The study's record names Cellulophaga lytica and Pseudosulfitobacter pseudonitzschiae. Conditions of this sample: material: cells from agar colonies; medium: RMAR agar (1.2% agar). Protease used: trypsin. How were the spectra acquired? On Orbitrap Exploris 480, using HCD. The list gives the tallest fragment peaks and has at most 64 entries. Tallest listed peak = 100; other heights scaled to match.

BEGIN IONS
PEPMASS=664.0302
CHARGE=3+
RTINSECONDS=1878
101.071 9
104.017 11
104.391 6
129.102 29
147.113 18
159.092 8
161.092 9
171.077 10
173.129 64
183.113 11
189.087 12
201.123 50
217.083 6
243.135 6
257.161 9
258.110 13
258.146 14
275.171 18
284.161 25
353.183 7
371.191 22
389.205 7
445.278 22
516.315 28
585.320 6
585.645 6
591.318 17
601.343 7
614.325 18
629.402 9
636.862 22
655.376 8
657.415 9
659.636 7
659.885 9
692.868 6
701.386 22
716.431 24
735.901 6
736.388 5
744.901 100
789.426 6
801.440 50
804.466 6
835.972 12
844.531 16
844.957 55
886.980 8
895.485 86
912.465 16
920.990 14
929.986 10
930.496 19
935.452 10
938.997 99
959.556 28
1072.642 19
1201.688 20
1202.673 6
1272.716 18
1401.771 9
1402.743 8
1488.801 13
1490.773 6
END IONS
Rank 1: ISTSLSEAELDKSIAGLQK (confidence 0.99)
Formula: C85H148N22O32; Theoretical neutral mass: 1989.0630 Da; Matched intensity: 83%; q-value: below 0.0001; Protein match: Mammalian cell entry related domain protein (Celly_2603, F0R9S5); Position in protein: 224-242; Order not fixed by the main ion series: G16-L17
Assignments:
147.113,y1
275.171,y2
445.278,y4
516.315,y5
629.402,y6
716.431,y7
844.531,y8
959.556,y9
1072.642,y10
1201.688,y11
601.343,y11^2
1272.716,y12
636.862,y12^2
1401.771,y13
701.386,y13^2
1488.801,y14
744.901,y14^2
801.440,y15^2
844.957,y16^2
895.485,y17^2
938.997,y18^2
201.123,b2
389.205,b4
129.102,y1-18
257.161,y2-18
258.146,y2-17
692.868,y13-17^2
735.901,y14-18^2
736.388,y14-17^2
886.980,y17-17^2
929.986,y18-18^2
930.496,y18-17^2
183.113,b2-18
284.161,b3-18
371.191,b4-18
173.129,a2
161.092,internal ST-28
171.077,internal ST-18
189.087,internal ST
217.083,internal SE
243.135,internal EL
101.071,imm Q